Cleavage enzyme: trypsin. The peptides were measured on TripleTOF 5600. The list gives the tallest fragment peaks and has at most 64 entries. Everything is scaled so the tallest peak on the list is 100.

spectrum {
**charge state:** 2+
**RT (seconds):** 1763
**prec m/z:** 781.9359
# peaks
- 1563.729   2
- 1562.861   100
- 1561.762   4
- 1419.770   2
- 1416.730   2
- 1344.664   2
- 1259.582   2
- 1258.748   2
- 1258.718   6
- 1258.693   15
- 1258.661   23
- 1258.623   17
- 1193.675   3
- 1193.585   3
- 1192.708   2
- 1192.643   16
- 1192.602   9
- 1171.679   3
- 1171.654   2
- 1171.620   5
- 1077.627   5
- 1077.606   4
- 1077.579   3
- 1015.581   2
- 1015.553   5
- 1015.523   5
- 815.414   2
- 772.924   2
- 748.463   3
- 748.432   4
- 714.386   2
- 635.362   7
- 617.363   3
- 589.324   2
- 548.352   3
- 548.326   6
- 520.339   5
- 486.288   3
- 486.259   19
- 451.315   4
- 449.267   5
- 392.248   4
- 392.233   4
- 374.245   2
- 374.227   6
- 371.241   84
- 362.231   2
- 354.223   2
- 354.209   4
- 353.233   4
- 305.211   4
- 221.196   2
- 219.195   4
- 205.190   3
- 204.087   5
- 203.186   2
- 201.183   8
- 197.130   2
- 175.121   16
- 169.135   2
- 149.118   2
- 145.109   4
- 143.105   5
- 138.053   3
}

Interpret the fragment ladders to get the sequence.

The precursor ion at m/z 781.9359 carries charge 2+, so its neutral mass is 1561.857 Da.

y series | from C-terminus | start H2O + H+ (19.018):
y1 175.121: +156.103 = R
y3 371.241: +196.120 = a gap (could be P + V, in either order)
y4 486.259: +115.018 = D
y6 714.386: +228.127 = a gap (could be D + L/I, or E + V, in either order)
y7 815.414: +101.028 = T
y? 1171.620: +356.206 = a gap, left open
How far from the last y ion to MH+? 391.24 = S with the terminal +304.21

Here is the b series, read from the N-terminus and starting from a proton (1.007):
b1 392.248: +391.241 = S with the terminal +304.21
b2 449.267: +57.019 = G
b3 548.326: +99.059 = V
b4 635.362: +87.036 = S
b5 748.463: +113.101 = L/I
b? 1077.606: +329.143 = a gap, left open
b? 1192.643: +115.037 = D
The whole peptide (MH+ - H2O) lies 352.21 above the last b ion, matching a gap, left open

From these steps alone: (itraq8)-SGVSLT[228.127]D[196.120]R. Leu and Ile weigh the same, so both are written L.

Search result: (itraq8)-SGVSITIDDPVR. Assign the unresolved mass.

Gap 228.127 -> ID (228.111)
Gap 196.120 -> PV (196.121)
Total: 1561.862 Da calculated, 1561.857 Da from the precursor.

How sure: 0.99
Peak annotations: 175.121: y1 +R, 371.241: y3 +PV, 486.259: y4 +D, 714.386: y6 +ID, 815.414: y7 +T, 1015.553: y9 +SI, 1171.620: y11 +GV, 392.248: b1 +(itraq8)-S, 449.267: b2 +G, 548.326: b3 +V, 635.362: b4 +S, 748.463: b5 +I, 1077.606: b8 +TID, 1192.643: b9 +D, 354.209: y3-NH3, 617.363: b4-H2O, 520.339: a3, 772.924: precursor-H2O^2, 305.211: intact tag